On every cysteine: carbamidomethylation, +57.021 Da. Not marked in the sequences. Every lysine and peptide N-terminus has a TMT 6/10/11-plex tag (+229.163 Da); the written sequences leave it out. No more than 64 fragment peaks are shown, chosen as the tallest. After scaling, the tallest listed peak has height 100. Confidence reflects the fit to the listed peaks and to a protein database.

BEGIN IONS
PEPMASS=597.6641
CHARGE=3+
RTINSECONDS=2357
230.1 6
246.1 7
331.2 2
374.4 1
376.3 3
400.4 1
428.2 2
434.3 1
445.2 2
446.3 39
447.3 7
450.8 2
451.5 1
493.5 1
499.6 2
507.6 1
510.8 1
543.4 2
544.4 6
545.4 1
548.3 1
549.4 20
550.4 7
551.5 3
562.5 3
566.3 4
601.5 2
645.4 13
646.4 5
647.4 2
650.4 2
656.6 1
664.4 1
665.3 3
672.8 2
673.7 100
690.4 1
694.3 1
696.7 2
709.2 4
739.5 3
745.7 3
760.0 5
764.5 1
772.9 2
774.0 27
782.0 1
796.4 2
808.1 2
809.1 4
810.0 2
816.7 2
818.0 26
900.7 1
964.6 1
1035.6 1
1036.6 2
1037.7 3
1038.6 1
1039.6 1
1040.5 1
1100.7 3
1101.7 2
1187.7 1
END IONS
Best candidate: TDPFSNPKAEAR
Conf.: 99%
Mods: only the fixed ones; Chemical formula: C73[13C]8H129N19[15N]2O24; Precursor error: -1.3 ppm; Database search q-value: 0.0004; Order not shown by the fragments: T1-P3, F4-A9
Identified fragments:
m/z 246.1: y2
m/z 446.3: y4 or b2
m/z 543.4: b3
m/z 673.7: y10++ or b8++
m/z 709.2: b9++
m/z 809.1: b11++

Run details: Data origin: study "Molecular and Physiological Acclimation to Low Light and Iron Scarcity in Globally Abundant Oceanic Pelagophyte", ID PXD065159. The sample was sourced from Pelagomonas calceolata. The sample was digested using trypsin. The instrument in this experiment was LTQ Orbitrap Velos; ions were fragmented by CID. Fragments were measured at unit resolution, so match them within 0.5 m/z.